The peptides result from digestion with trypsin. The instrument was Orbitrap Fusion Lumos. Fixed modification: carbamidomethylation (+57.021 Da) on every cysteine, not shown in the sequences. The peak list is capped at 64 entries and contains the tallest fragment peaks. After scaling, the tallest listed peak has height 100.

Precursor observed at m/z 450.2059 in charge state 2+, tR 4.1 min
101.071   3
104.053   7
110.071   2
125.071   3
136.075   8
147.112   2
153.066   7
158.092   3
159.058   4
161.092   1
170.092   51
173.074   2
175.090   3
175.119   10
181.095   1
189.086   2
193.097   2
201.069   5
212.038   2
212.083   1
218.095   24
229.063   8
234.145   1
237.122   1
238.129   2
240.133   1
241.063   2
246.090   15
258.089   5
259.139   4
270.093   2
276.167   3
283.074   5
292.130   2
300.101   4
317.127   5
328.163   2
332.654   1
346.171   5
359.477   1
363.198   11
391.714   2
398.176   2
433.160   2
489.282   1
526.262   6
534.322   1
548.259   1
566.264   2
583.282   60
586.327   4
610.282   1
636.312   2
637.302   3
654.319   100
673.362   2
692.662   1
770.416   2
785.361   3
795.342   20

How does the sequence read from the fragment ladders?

For the precursor at m/z 450.2059 in charge state 2+, the neutral mass is 898.397 Da.

In the y series, reading runs from the C-terminus and begins at water plus a proton (19.018):
y1 175.119: +156.101 = R
y2 276.167: +101.048 = T
y3 363.198: +87.031 = S
y4 526.262: +163.064 = Y
y5 583.282: +57.020 = G
y6 654.319: +71.037 = A
y7 785.361: +131.042 = M
From the final y ion to the full peptide (MH+): 114.04 = N

b series, read from the N-terminus, starting from a proton (1.007):
b2 246.090: +245.083 = a gap that may be M + N (this step gives no order)
b3 317.127: +71.037 = A

Assigned peptide NMAGYSTR, theoretical mass 898.397 Da.

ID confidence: secure, 99%
Matched peaks: y1 = 175.119; y2 = 276.167; y3 = 363.198; y4 = 526.262; y5 = 583.282; y6 = 654.319; y7 = 785.361; b2 = 246.090; b3 = 317.127; y1-17 = 158.092; y2-17 = 259.139; y3-17 = 346.171; y6-18 = 636.312; b2-17 = 229.063; b3-17 = 300.101; a2 = 218.095; ST-28 internal = 161.092; ST internal = 189.086; AGY internal = 292.130; imm(M) = 104.053; imm(Y) = 136.075